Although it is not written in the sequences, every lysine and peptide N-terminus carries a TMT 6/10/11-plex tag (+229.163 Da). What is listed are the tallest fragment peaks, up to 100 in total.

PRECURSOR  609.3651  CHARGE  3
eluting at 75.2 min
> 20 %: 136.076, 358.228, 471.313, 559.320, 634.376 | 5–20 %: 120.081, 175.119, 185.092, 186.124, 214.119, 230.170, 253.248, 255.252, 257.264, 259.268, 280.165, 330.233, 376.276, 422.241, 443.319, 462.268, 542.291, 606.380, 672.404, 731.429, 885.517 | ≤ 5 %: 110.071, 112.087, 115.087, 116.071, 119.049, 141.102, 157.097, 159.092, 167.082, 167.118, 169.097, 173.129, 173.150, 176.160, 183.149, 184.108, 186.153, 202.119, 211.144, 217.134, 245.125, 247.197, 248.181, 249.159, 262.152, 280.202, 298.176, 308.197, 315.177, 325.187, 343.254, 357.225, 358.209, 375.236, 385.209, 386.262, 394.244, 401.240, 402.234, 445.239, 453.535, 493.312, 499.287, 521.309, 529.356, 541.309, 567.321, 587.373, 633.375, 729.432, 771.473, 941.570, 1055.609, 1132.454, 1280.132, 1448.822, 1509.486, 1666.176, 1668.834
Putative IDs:
1. QIYPPINVLPSLSR, 99%
Modified residues: only the fixed ones | Formula: C82[13C]4H141N20[15N]O22 | Explained intensity: 78% | Bonds covered: 12 of 13 | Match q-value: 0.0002
Peak assignments:
| m/z | ion |
|---|---|
| 175.119 | y1 |
| 262.152 | y2 |
| 375.236 | y3 |
| 462.268 | y4 |
| 559.320 | y5 |
| 280.165 | y5^2 |
| 672.404 | y6 |
| 771.473 | y7 |
| 885.517 | y8 |
| 358.228 | b1 |
| 471.313 | b2 |
| 634.376 | b3 |
| 731.429 | b4 |
| 941.570 | b6 |
| 1055.609 | b7 |
| 245.125 | y2-NH3 |
| 357.225 | y3-H2O |
| 358.209 | y3-NH3 |
| 445.239 | y4-NH3 |
| 541.309 | y5-H2O |
| 542.291 | y5-NH3 |
| 330.233 | a1 |
| 443.319 | a2 |
| 606.380 | a3 |
| 157.097 | PS-CO internal |
| 167.082 | PS-H2O internal |
| 183.149 | PI-CO internal |
| 185.092 | PS internal |
| 186.124 | NV-CO internal |
| 211.144 | PI internal |
| 214.119 | NV internal |
| 298.176 | LPS internal |
| 308.197 | PPI internal |
| 325.187 | PIN internal |
| 385.209 | PSLS internal |
| 422.241 | PPIN internal |
| 521.309 | PPINV internal |
| 112.087 | R-NH3 immonium |
| 136.076 | Y immonium |
| 230.170 | cleaved tag |

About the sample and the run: This sample is of Lathyrus oleraceus subsp. oleraceus origin. Conditions of this sample: material: seed protein isolate. The sample was digested using trypsin. The data come from Q Exactive.